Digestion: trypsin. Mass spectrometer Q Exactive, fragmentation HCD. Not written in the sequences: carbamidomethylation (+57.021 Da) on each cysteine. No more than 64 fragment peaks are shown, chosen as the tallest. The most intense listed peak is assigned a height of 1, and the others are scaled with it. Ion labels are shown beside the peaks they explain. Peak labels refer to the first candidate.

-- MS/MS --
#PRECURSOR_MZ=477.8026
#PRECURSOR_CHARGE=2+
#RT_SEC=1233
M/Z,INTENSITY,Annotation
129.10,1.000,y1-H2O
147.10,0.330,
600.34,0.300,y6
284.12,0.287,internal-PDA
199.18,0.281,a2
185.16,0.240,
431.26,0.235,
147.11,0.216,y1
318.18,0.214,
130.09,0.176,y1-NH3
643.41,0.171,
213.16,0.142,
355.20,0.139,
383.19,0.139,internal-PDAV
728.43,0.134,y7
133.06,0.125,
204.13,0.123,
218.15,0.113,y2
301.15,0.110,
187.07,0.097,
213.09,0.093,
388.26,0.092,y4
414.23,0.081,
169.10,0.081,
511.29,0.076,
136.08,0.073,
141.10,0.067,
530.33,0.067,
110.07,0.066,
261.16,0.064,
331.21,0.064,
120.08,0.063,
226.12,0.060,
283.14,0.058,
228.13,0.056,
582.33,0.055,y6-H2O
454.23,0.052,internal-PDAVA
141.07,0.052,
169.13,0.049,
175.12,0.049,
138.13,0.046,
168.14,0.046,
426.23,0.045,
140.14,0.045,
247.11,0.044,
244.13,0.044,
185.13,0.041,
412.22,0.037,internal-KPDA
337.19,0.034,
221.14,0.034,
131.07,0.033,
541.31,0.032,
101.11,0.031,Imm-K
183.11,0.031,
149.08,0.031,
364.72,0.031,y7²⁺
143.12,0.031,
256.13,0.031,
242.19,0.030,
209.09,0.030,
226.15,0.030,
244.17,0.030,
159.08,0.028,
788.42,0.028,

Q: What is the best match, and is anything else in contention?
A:
1) IIKPDAVAK | 99%

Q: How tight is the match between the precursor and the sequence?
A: We calculate m/z 477.8028, so the error is -0.3 ppm.